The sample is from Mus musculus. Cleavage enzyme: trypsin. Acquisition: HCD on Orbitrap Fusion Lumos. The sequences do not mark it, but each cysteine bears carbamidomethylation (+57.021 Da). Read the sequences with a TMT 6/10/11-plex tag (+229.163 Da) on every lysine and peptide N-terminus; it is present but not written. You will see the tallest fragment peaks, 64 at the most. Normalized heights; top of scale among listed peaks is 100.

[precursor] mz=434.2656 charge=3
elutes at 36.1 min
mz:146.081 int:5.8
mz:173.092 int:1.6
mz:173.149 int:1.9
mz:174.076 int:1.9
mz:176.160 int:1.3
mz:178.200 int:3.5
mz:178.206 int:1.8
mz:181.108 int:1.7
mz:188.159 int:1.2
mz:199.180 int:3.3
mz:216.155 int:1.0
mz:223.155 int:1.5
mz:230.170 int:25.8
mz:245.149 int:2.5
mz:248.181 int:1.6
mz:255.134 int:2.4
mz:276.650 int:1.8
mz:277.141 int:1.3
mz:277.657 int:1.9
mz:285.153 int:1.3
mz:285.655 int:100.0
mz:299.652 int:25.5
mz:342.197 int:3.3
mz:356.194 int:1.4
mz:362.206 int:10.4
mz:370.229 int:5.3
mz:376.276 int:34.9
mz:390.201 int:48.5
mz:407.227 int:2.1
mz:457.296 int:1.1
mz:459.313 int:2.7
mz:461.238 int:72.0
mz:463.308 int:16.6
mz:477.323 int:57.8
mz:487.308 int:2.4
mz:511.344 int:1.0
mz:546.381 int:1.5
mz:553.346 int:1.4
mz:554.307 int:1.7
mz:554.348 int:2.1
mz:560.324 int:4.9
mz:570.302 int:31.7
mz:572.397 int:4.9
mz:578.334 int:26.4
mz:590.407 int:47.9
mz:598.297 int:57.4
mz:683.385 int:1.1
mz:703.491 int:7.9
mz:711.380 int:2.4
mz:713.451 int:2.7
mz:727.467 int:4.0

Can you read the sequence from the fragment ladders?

For precursor m/z 434.2656 and charge 3+: neutral mass 1299.775 Da.

For the y series, read from the C-terminus and start from water plus a proton (19.018):
y1 376.276: +357.258 = K(+229.16)
y2 477.323: +101.047 = T
y3 590.407: +113.084 = L/I
y4 703.491: +113.084 = L/I
From the last y ion up to MH+: 597.29 = a gap of unknown composition

In the b series, reading runs from the N-terminus and begins at a proton (1.007):
b1 390.201: +389.194 = C(+57.02) with the terminal +229.16
b2 461.238: +71.037 = A
b3 598.297: +137.059 = H
b4 711.380: +113.083 = L/I
Remainder from the last b ion to MH+ minus water: 571.39 = a gap of unknown composition

Assigned peptide CAHILTK, theoretical mass 1299.774 Da. These steps cannot tell L from I.

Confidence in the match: very strong
Peak annotations: 230.17 = cleaved tag; 299.65 = b3++; 356.19 = b4++; 362.21 = a1; 376.28 = y1; 390.20 = b1; 459.31 = y2-H2O; 461.24 = b2; 477.32 = y2; 570.30 = a3; 572.40 = y3-H2O; 590.41 = y3; 598.30 = b3; 683.39 = a4; 703.49 = y4; 711.38 = b4